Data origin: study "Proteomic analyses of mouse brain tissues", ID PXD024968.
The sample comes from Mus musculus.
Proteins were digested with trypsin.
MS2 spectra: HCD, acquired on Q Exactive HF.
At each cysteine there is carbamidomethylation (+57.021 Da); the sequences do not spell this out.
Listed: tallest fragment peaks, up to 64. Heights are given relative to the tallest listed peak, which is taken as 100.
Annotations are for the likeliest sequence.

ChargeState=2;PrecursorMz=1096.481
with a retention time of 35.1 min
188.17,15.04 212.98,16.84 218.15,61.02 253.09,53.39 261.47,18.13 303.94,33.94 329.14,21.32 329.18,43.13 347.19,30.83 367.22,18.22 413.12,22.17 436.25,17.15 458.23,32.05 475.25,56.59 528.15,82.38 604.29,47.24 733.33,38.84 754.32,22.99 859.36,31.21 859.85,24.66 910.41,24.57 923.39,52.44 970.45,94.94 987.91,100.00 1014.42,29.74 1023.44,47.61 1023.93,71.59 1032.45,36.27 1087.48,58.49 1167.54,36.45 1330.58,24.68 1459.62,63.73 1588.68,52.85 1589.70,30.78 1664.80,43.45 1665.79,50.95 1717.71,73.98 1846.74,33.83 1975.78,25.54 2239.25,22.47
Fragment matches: y2 +AK = 218.15 | y3 +E = 347.19 | y4 +Q = 475.25 | y5 +E = 604.29 | y6 +E = 733.33 | y13 = 1664.80 | y15++ +CD = 970.45 | b2 +HD = 253.09 | b3 +C = 413.12 | b4 +D = 528.15 | b6 +LL = 754.32 | b7 +R = 910.41 | b9 +EQ = 1167.54 | b10 +Y = 1330.58 | b11 +E = 1459.62 | b12 +E = 1588.68 | b13 +E = 1717.71 | b13++ = 859.36 | b14++ +Q = 923.39 | b15++ +E = 987.91 | b16++ +A = 1023.44 | y3-H2O = 329.18 | y4-NH3 = 458.23 | b16-H2O++ = 1014.42 | p-H2O++ = 1087.48 | internal-QEA = 329.14 | b16++ M+1 = 1023.93
Ranked matches: {"HDCDLLREQYEEEQEAK": 0.99}
PTMs: only the fixed ones
Measured neutral mass: 2190.947 Da
Stretches of unproven order: H1-D2, E8-Q9